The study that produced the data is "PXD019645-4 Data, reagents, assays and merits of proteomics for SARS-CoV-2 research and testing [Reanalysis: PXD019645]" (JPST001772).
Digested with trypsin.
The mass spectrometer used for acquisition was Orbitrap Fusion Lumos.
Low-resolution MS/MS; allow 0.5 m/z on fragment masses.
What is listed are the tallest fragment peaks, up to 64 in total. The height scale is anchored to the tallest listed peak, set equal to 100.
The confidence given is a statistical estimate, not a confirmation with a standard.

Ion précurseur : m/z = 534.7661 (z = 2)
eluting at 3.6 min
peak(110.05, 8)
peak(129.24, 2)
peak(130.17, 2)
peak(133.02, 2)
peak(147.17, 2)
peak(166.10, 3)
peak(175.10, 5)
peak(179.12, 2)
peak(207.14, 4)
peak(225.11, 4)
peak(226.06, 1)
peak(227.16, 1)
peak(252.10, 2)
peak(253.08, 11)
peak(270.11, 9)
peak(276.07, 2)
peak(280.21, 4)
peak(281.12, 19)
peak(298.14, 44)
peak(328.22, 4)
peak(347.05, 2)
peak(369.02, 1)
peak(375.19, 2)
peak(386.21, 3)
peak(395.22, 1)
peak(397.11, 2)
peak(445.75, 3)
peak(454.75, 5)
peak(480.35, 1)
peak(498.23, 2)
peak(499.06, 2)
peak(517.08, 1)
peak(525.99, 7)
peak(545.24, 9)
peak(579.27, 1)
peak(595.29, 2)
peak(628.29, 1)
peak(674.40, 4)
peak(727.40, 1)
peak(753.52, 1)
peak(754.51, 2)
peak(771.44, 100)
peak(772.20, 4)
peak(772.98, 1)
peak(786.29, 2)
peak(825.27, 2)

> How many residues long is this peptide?
Length: 9 residues.

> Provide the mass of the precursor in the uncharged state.
1067.518 Da, calculated as (m/z − 1.00728) × 2.

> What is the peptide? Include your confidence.
C[Carbamidomethyl]HPEAVTVR (confidence 0.99)

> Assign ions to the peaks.
110.05 (imm. H), 133.02 (a1), 175.10 (y1), 270.11 (a2), 280.21 (b2-18), 281.12 (b2-17), 298.14 (b2), 386.21 (y7^2), 445.75 (y8-18^2), 454.75 (y8^2), 525.99 (p-18^2), 545.24 (y5), 674.40 (y6), 771.44 (y7)

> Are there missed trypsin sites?
None.